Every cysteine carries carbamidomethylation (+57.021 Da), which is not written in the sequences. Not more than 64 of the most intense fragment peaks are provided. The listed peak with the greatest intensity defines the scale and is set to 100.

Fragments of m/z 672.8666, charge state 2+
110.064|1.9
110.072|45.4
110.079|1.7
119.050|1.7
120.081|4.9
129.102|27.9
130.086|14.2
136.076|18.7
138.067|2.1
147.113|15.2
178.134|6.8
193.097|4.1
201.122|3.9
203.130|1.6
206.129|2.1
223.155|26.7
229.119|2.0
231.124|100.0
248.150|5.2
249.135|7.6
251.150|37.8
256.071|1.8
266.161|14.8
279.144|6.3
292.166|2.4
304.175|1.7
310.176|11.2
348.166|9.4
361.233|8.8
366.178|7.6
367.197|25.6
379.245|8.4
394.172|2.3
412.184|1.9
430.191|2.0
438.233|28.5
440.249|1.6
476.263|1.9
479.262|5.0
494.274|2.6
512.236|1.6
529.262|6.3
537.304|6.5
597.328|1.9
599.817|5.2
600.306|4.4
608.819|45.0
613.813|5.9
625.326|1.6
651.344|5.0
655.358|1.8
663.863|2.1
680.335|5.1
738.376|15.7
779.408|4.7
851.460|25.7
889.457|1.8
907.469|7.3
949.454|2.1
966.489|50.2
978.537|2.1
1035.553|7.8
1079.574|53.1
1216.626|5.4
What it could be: {"KHLDLSNVAGYK": "very high"}
Modified residues: none
Chemical formula: C60H97N17O18
Precursor error: -0.8 ppm
Intensity explained: 74%
Bond coverage: 11 of 11
From protein: Protein kinase C and casein kinase substrate in neurons protein 2 (PACSIN2, Q9UNF0)
Fragment ions:
H immonium: 110.072
y1-H2O: 129.102
y1-NH3: 130.086
Y immonium: 136.076
y1: 147.113
internal LS: 201.122
internal HL-CO: 223.155
internal LD: 229.119
b2-H2O: 248.150
b2-NH3: 249.135
internal HL: 251.150
b2: 266.161
y2-H2O: 292.166
y2: 310.176
b3-H2O: 361.233
internal HLD: 366.178
y3: 367.197
b3: 379.245
internal DLSN: 430.191
y4: 438.233
b4-H2O: 476.263
internal HLDL: 479.262
b4: 494.274
y5: 537.304
b11++: 599.817
y11-NH3++: 600.306
y11++: 608.819
y6: 651.344
parent-H2O++: 663.863
y7: 738.376
y8: 851.460
y9-NH3: 949.454
y9: 966.489
b9: 978.537
b10: 1035.553
y10: 1079.574
y11: 1216.626

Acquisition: The sample under study is from Homo sapiens. Method used for fragmentation: HCD.